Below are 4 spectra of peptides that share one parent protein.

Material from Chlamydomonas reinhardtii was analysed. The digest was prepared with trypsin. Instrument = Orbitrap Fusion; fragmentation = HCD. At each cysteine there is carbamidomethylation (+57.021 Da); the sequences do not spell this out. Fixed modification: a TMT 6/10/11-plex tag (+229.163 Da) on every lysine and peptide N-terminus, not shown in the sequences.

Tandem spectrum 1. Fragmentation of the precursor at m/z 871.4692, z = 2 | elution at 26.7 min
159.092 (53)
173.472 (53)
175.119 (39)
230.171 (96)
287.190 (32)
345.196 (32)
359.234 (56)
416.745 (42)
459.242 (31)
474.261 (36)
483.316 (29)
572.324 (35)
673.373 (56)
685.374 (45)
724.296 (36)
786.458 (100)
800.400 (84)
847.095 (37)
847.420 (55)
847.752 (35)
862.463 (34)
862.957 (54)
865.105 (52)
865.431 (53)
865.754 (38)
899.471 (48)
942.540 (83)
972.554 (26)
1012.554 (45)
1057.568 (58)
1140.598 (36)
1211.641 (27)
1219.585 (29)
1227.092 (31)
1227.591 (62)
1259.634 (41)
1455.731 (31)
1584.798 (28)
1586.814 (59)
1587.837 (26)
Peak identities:
175.12 → y(1)
942.54 → y(8)
1057.57 → y(9)
1259.63 → y(11)
1455.73 → y(13)
287.19 → b(1)
483.32 → b(3)
685.37 → b(5)
800.40 → b(6)
899.47 → b(7)
1012.55 → b(8)
1140.60 → b(9)
1211.64 → b(10)
862.46 → prec-H2O²⁺
862.96 → prec-NH3²⁺
230.17 → cleaved tag
Matches:
  GPVSDDVLQAINER - 0.99

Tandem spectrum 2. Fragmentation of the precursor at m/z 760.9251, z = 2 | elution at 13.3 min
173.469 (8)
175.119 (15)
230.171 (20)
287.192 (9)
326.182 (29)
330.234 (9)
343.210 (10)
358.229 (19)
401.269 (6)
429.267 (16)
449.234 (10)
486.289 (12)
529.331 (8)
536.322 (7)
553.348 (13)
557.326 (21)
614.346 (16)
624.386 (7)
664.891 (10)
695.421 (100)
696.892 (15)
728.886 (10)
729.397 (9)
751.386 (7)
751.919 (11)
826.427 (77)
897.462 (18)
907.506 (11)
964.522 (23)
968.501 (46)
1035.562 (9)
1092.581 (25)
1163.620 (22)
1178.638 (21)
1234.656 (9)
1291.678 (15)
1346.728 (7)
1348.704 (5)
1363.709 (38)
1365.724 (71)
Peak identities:
175.12 → y(1)
343.21 → y(3)
553.35 → y(5)
624.39 → y(6)
695.42 → y(7)
907.51 → y(9)
964.52 → y(10)
1035.56 → y(11)
1092.58 → y(12)
1163.62 → y(13)
1234.66 → y(14)
287.19 → b(1)
358.23 → b(2)
429.27 → b(3)
486.29 → b(4)
557.33 → b(5)
614.35 → b(6)
826.43 → b(8)
897.46 → b(9)
968.50 → b(10)
1178.64 → b(12)
1346.73 → b(14)
326.18 → y(3)-NH3
536.32 → y(5)-NH3
330.23 → a(2)
401.27 → a(3)
529.33 → a(5)
751.92 → prec-H2O²⁺
230.17 → cleaved tag
Matches:
  GAAGAGPDAAPLPAR - 0.99

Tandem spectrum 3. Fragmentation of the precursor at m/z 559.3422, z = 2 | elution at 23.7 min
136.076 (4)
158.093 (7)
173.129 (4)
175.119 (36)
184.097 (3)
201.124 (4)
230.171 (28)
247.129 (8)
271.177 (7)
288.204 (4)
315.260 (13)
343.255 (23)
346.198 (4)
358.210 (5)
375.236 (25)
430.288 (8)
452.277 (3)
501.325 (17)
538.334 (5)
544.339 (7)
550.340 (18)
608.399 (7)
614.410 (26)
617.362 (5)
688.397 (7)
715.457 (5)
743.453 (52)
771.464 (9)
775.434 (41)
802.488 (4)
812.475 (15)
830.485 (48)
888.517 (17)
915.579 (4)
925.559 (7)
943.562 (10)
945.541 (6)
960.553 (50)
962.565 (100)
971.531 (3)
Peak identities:
175.12 → y(1)
288.20 → y(2)
375.24 → y(3)
617.36 → y(5)
688.40 → y(6)
775.43 → y(7)
343.26 → b(1)
430.29 → b(2)
501.33 → b(3)
614.41 → b(4)
743.45 → b(5)
830.49 → b(6)
943.56 → b(7)
158.09 → y(1)-NH3
271.18 → y(2)-NH3
358.21 → y(3)-NH3
812.48 → b(6)-H2O
925.56 → b(7)-H2O
315.26 → a(1)
715.46 → a(5)
802.49 → a(6)
915.58 → a(7)
550.34 → prec-H2O²⁺
173.13 → internal-SI-CO
201.12 → internal-SI
230.17 → cleaved tag
Matches:
  LSALESIR - 0.99

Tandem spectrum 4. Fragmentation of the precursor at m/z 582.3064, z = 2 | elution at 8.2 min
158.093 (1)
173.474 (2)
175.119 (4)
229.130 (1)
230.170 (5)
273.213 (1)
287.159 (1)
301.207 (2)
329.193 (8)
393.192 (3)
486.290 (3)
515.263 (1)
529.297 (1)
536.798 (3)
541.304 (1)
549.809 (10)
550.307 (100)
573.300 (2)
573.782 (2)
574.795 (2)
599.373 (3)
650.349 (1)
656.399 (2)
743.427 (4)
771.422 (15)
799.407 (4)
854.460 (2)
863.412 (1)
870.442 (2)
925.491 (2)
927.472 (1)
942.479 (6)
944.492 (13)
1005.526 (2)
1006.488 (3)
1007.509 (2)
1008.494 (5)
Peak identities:
175.12 → y(1)
393.19 → y(3)
863.41 → y(9)
301.21 → b(1)
486.29 → b(4)
599.37 → b(5)
656.40 → b(6)
771.42 → b(7)
158.09 → y(1)-NH3
229.13 → y(2)-NH3
329.19 → y(3)-CH4SO
799.41 → y(9)-CH4SO
854.46 → b(8)-CH4SO
925.49 → b(9)-CH4SO
273.21 → a(1)
743.43 → a(7)
550.31 → prec-CH4SO²⁺
573.30 → prec-H2O²⁺
230.17 → cleaved tag
Matches:
  AGGALGDM[Oxidation]AR - 0.99

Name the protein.
Uncharacterized protein (CHLRE_09g395769v5, A0A2K3DEL0).